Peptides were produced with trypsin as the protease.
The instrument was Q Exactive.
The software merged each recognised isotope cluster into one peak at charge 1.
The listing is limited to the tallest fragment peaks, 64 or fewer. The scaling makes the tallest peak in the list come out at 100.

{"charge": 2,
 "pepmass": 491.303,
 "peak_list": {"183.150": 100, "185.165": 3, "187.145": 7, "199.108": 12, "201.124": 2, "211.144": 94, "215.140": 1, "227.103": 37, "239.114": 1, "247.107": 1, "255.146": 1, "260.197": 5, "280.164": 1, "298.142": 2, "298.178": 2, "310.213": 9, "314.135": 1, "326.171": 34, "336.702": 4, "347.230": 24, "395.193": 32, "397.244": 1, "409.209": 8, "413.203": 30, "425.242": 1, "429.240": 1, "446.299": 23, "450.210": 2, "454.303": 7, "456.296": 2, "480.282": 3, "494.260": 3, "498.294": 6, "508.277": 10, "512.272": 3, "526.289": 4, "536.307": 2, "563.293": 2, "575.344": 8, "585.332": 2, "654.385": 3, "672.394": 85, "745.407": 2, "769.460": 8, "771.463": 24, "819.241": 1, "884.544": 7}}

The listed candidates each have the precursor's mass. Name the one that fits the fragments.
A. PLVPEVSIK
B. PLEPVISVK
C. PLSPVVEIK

A; PLVPEVSIK. The b and y ions that match come to 11 for A, 5 for B and 5 for C.

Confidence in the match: very high, 99%
Annotation: 183.150 a2 | 199.108 internal PE-28 | 201.124 internal SI | 211.144 b2 | 215.140 y4-17^2+ | 227.103 internal PE | 260.197 y2 | 310.213 b3 | 326.171 internal VPE | 336.702 y6^2+ | 347.230 y3 | 413.203 internal PEVS | 425.242 internal VPEV | 446.299 y4 | 526.289 internal PEVSI | 536.307 b5 | 575.344 y5 | 654.385 y6-18 | 672.394 y6 | 771.463 y7 | 884.544 y8